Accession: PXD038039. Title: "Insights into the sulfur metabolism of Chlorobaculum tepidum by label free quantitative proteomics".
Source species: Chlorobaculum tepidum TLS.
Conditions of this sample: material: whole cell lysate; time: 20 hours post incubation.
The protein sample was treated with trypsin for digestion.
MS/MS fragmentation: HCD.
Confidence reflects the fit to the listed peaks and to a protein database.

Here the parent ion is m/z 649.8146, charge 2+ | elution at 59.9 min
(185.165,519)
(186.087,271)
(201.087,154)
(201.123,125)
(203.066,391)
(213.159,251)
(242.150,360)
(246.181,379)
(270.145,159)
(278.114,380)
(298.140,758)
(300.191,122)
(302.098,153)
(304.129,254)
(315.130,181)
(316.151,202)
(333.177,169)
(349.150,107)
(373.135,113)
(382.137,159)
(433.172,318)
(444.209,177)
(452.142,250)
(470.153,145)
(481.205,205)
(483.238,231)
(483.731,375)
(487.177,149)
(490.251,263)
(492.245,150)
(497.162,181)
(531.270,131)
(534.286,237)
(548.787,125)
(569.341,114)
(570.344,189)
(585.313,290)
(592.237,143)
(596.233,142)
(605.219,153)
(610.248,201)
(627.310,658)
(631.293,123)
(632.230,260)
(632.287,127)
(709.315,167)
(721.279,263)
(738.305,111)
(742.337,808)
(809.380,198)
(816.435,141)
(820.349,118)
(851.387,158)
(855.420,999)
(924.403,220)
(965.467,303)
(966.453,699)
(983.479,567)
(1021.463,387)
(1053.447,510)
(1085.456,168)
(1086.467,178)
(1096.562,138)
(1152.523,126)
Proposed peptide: DSIQIDHDEVK
Certainty: firm
Elemental formula: C54H87N15O22
Monoisotopic mass: 1297.6150 Da
Mass error: -0.3 ppm
Matched intensity: 55%
Cleavages seen: 9 of 10
Protein match: Sulfite reductase, dissimilatory-type, alpha subunit (dsrA-1, Q8K5E9)
Protein's organism: Chlorobaculum tepidum
Order taken from the database: D1-S2
Peaks accounted for: [(855.42, "y7"), (742.34, "y6"), (298.14, "b3-H2O"), (966.45, "y8-NH3"), (627.31, "y5"), (983.48, "y8"), (1053.45, "b9"), (203.07, "b2"), (246.18, "y2"), (483.73, "y8-NH3++"), (242.15, "internal-IQ"), (965.47, "y8-H2O"), (490.25, "y4"), (483.24, "y8-H2O++"), (924.40, "b8"), (481.21, "internal-IDHD"), (316.15, "b3"), (809.38, "b7"), (497.16, "internal-DHDE"), (444.21, "b4"), (382.14, "internal-HDE"), (492.25, "y8++"), (1096.56, "y9"), (1152.52, "b10"), (548.79, "y9++"), (201.12, "internal-SI")]